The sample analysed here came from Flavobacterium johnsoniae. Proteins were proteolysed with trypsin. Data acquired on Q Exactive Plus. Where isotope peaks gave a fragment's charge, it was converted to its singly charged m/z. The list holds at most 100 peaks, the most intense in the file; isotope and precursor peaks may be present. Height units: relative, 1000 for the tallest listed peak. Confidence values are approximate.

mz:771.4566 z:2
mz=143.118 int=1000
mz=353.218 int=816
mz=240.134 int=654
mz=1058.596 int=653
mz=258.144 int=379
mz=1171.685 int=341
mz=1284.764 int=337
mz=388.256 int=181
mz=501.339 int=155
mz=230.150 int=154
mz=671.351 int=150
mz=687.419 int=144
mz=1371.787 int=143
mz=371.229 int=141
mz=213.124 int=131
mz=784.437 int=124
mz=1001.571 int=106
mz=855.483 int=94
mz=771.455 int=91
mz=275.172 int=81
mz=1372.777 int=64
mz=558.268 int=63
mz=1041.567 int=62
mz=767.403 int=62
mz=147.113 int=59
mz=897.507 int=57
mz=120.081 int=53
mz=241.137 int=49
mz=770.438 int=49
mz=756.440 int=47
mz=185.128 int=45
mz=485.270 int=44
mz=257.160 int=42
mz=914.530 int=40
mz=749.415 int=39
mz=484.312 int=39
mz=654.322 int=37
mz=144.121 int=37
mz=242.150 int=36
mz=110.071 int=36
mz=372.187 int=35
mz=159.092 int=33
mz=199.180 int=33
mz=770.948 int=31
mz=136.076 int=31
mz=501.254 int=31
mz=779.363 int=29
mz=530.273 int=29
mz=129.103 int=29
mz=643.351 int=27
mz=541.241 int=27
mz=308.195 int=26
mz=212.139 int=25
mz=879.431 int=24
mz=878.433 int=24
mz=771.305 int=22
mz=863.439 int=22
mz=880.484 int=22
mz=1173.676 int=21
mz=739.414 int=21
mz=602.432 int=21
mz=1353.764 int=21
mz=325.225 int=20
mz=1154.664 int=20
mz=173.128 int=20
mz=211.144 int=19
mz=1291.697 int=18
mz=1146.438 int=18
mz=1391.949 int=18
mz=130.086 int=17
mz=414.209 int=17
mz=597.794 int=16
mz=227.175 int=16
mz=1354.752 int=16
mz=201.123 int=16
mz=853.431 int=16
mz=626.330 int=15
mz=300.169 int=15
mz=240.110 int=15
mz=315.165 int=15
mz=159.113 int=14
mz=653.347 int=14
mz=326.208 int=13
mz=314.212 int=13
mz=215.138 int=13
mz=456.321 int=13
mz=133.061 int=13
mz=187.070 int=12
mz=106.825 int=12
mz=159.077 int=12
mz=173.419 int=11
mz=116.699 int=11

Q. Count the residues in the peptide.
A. A total of 13 residues.

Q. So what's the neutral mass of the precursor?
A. Subtract 1.00728 from the m/z and multiply the result by 2: 1540.899 Da.

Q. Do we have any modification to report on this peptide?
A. Yes, it bears carbamidomethylation on the N-terminus.

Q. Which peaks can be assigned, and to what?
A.
| m/z | ion |
|---|---|
| 147.113 | y1 |
| 275.172 | y2 |
| 388.256 | y3 |
| 501.339 | y4 |
| 687.419 | y5 |
| 1001.571 | y8 |
| 1058.596 | y9 |
| 1171.685 | y10 |
| 1284.764 | y11 |
| 1371.787 | y12 |
| 258.144 | b2 |
| 371.229 | b3 |
| 484.312 | b4 |
| 855.483 | b8 |
| 1041.567 | b9 |
| 1154.664 | b10 |
| 129.103 | y1-H2O |
| 130.086 | y1-NH3 |
| 257.160 | y2-H2O |
| 897.507 | y7-NH3 |
| 240.134 | b2-H2O |
| 353.218 | b3-H2O |
| 143.118 | a1 |
| 230.150 | a2 |
| 456.321 | a4 |
| 771.455 | precursor++ |
| 173.128 | int(SL-CO) |
| 199.180 | int(LI-CO) |
| 201.123 | int(SL) |
| 227.175 | int(LI) |
| 242.150 | int(IQ) |
| 300.169 | int(LW) |
| 315.165 | int(SNL) |
| 372.187 | int(IGSN) |
| 159.092 | imm W |
| 144.121 | a1 iso1 |
| 241.137 | b2-H2O iso1 |

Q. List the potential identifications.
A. (+57.02)-ISLIGSNLWIIQK
Est. probability: 0.85